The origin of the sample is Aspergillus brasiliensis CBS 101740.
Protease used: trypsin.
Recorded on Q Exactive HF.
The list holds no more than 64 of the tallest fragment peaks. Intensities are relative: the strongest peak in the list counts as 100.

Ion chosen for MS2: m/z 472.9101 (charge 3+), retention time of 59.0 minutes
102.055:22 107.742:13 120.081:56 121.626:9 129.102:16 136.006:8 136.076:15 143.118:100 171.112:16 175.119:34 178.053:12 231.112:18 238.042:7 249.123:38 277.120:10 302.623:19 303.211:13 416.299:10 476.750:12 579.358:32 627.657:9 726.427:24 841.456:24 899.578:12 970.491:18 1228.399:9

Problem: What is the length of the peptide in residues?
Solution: 11 residues long.

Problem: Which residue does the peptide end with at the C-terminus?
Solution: Arginine (R).

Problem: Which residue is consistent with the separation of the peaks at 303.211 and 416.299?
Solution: The observed gap, 113.088, agrees with the residue mass of leucine or isoleucine (L/I), 113.084.

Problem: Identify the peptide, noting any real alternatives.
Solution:
1. GLEFEDFYIKR, near certain, 99%

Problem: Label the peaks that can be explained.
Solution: imm E (102.06), imm F (120.08), imm Y (136.08), a_2 (143.12), b_2 (171.11), y_1 (175.12), y_2 (303.21), y_3 (416.30), y_7-H2O^2+ (476.75), y_4 (579.36), y_5 (726.43), y_6 (841.46), y_7 (970.49)

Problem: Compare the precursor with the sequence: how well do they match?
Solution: The deviation from the calculated m/z of 472.9101 is 0.0 ppm.

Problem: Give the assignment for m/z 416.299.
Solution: The annotation at m/z 416.299 is y_3, which stands for the last 3 residues (IKR), charge 1+.

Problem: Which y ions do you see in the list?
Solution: y1, y2, y3, y4, y5, y6 and y7.

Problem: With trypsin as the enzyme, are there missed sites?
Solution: Yes, 1: after K10.